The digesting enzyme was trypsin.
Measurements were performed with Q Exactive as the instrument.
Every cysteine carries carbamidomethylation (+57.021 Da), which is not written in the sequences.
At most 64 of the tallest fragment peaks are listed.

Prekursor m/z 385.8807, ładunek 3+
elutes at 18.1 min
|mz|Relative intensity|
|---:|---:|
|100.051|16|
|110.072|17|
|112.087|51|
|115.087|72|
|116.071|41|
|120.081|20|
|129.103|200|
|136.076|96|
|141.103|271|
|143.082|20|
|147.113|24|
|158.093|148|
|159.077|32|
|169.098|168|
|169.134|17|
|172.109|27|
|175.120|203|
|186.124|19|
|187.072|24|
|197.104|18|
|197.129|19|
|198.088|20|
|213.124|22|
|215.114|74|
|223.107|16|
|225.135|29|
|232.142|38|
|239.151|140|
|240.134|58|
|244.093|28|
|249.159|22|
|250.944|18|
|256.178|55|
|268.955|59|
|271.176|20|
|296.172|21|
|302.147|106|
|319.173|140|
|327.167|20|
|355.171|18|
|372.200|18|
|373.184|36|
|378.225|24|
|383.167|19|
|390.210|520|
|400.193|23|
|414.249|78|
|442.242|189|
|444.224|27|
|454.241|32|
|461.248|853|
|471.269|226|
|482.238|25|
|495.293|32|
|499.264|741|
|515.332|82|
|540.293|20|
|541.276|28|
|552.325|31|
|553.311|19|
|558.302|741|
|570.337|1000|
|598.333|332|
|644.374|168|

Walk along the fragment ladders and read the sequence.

With a charge of 3+, the precursor at m/z 385.8807 amounts to 1154.620 Da as a neutral molecule.

For the y series, read from the C-terminus and start from water plus a proton (19.018):
y1 175.120: +156.102 = R
y2 232.142: +57.022 = G
y3 319.173: +87.031 = S
y4 390.210: +71.037 = A
y5 461.248: +71.038 = A
y6 558.302: +97.054 = P
From the final y ion to the whole peptide (MH+): 597.33 = a gap (residues unknown)

The b ladder begins at 1.007 (a proton) and is read from the N-terminus:
b2 256.178: +255.171 = a gap consistent with R + V
b? 442.242: +186.064 = a gap consistent with W, or A + D, or E + G
b? 499.264: +57.022 = G
b? 598.333: +99.069 = V

Sequence with mass gaps: [gap 255.171][gap 186.064]GVPAASGR.

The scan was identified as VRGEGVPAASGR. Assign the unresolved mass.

VR accounts for the 255.171 gap (calc. 255.170).
GE accounts for the 186.064 gap (calc. 186.064).
The peptide's calculated mass is 1154.616 Da.

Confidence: high
Labelled peaks: 175.120 = y1, 232.142 = y2, 319.173 = y3, 390.210 = y4, 461.248 = y5, 558.302 = y6, 256.178 = b2, 442.242 = b4, 499.264 = b5, 598.333 = b6, 158.093 = y1-NH3, 215.114 = y2-NH3, 302.147 = y3-NH3, 372.200 = y4-H2O, 373.184 = y4-NH3, 444.224 = y5-NH3, 540.293 = y6-H2O, 541.276 = y6-NH3, 239.151 = b2-NH3, 120.081 = b2-NH3 2+, 296.172 = b3-NH3, 482.238 = b5-NH3, 454.241 = b10-NH3 2+, 414.249 = a4, 471.269 = a5, 570.337 = a6, 115.087 = int AA-CO, 141.103 = int PA-CO, 143.082 = int AA, 159.077 = int AS, 169.098 = int PA, 169.134 = int VP-CO, 187.072 = int GE, 197.129 = int VP, 240.134 = int PAA, 244.093 = int GEG, 327.167 = int PAAS, 400.193 = int RGEG, 112.087 = imm. R-NH3